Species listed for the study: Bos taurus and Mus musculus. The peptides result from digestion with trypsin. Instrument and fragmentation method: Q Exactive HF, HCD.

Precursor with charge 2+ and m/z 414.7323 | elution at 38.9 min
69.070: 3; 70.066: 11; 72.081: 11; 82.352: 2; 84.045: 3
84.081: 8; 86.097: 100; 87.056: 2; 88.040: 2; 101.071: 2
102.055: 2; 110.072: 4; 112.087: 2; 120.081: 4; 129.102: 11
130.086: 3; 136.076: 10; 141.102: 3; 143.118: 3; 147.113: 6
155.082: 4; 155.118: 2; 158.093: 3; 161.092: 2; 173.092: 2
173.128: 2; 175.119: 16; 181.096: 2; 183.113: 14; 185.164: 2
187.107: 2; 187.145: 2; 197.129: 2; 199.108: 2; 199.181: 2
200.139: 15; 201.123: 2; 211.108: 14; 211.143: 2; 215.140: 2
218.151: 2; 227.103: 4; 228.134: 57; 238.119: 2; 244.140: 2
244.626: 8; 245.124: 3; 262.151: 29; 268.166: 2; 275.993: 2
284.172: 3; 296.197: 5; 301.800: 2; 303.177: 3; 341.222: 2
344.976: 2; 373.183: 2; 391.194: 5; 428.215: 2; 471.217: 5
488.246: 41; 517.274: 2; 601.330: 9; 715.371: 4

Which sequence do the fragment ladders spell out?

Precursor m/z 414.7323, charge 2+, neutral mass 827.450 Da.

y ladder (C-terminus first), start = water + proton (19.018):
y1 175.119: +156.101 = R
y2 262.151: +87.032 = S
y3 391.194: +129.043 = E
y4 488.246: +97.052 = P
y5 601.330: +113.084 = L/I
y6 715.371: +114.041 = N
Remaining mass between the last y ion and MH+: 113.09 = L/I

b series | from N-terminus | start H+ (1.007):
b2 228.134: +227.127 = maybe A + R, or L/I + N, or Q + V; order not shown
b3 341.222: +113.088 = L/I

The assignment is INLPESR, and calculation gives its mass as 827.450 Da. These steps cannot tell L from I.

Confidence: 99%
Explained peaks: 175.119: y(1) +R, 262.151: y(2) +S, 391.194: y(3) +E, 488.246: y(4) +P, 244.626: y(4)++, 601.330: y(5) +L, 715.371: y(6) +N, 228.134: b(2) +IN, 341.222: b(3) +L, 158.093: y(1)-NH3, 244.140: y(2)-H2O, 245.124: y(2)-NH3, 373.183: y(3)-H2O, 471.217: y(4)-NH3, 211.108: b(2)-NH3, 200.139: a(2), 199.108: internal-PE-CO, 211.143: internal-LP, 227.103: internal-PE, 70.066: P immonium, 84.045: E-H2O immonium, 86.097: L/I immonium, 87.056: N immonium, 102.055: E immonium, 112.087: R-NH3 immonium